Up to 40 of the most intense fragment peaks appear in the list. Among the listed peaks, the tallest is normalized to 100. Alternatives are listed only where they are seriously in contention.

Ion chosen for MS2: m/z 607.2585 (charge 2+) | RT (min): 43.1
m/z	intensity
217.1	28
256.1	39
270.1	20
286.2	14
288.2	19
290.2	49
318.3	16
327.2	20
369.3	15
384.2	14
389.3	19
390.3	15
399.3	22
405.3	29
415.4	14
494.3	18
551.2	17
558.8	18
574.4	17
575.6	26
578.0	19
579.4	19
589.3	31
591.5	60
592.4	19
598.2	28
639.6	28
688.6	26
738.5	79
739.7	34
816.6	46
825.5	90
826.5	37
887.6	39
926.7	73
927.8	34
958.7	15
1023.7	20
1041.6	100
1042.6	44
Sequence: ATDTSFWDDR [0.99]
Elemental formula: C52H72N14O20
Theoretical neutral mass: 1212.5047 Da
Matched intensity: 54%
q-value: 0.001
Neutral mass: 1212.502 Da
Residues the ladder does not order: A1-T2, D9-R10
Peak assignments: 290.2: y2, 405.3: y3, 591.5: y4, 738.5: y5, 825.5: y6, 926.7: y7, 1041.6: y8, 288.2: b3, 389.3: b4, 574.4: y4-NH3, 270.1: b3-H2O, 592.4: y4 13C, 826.5: y6 13C, 927.8: y7 13C, 1042.6: y8 13C

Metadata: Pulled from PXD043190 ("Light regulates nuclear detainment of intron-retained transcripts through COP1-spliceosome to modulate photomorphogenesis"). organism=Arabidopsis thaliana. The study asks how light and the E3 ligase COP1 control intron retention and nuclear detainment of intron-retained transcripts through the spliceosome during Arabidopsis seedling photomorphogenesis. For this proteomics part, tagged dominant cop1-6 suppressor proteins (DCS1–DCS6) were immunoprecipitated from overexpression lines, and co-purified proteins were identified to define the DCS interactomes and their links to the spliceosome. Experimental condition: genotype: DCS4 overexpression (Flag tag); treatment: immunoprecipitation bait DCS4 (Flag tag). Digestion: trypsin. Fragmentation by HCD; spectra measured on Orbitrap Fusion. Fragment masses are of low resolution, good to about 0.5 m/z.